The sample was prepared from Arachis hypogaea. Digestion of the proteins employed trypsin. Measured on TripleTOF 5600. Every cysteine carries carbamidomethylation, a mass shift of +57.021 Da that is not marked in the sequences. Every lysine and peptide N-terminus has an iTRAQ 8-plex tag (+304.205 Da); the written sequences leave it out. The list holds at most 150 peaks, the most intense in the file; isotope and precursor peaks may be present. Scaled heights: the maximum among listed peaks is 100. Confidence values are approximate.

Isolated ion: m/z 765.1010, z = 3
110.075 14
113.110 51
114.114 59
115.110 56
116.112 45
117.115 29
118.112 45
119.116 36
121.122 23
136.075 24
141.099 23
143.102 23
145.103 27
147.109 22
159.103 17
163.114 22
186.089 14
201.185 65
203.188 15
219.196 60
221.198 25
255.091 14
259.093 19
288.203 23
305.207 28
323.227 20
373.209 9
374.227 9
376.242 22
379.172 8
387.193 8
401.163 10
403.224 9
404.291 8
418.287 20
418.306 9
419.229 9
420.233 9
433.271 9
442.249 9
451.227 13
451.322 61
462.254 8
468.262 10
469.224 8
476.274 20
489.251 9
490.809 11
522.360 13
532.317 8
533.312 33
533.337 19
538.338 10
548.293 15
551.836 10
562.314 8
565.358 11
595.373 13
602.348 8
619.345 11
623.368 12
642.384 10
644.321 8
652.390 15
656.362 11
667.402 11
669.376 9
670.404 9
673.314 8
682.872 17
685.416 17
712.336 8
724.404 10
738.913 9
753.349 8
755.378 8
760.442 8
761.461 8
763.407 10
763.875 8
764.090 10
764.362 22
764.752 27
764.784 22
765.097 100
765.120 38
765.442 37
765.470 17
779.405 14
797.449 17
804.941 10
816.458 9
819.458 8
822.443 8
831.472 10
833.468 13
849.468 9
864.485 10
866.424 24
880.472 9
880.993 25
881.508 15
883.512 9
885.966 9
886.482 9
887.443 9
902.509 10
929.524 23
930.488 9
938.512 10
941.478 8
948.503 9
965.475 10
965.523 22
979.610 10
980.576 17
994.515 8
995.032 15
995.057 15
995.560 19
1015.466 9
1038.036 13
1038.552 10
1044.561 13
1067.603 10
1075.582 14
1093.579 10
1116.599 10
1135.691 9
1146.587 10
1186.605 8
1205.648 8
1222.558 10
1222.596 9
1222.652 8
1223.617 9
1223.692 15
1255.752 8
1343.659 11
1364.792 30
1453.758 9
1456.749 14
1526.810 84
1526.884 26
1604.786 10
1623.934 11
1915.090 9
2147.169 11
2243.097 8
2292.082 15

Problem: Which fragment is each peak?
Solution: 451.322 y1 +K, 522.360 y2 +A, 685.416 y3 +Y, 816.458 y4 +M, 1044.561 y6 +DL, 1623.934 y8 +KF, 880.993 y9(2+) +H, 938.512 y10(2+) +D, 418.287 b1 +I, 533.312 b2 +D, 551.836 b4(2+) +HK, 1364.792 b6 +FD, 804.941 b8(2+) +LM, 886.482 b9(2+) +Y, 667.402 y3-H2O, 929.524 y10-H2O(2+), 642.384 a3, 136.075 Imm-Y, 113.110 tag reporter, 114.114 tag reporter, 115.110 tag reporter, 116.112 tag reporter, 117.115 tag reporter, 118.112 tag reporter, 119.116 tag reporter, 121.122 tag reporter

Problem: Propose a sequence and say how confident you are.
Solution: IDHKFDLMYAK - very high

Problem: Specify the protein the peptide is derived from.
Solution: Tubulin alpha chain (Ahy_A07g033303, A0A445BU13), residues 391 to 401; it is shared, with other genes numbering 2.

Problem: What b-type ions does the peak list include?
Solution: b1, b2, b4, b6, b8 and b9.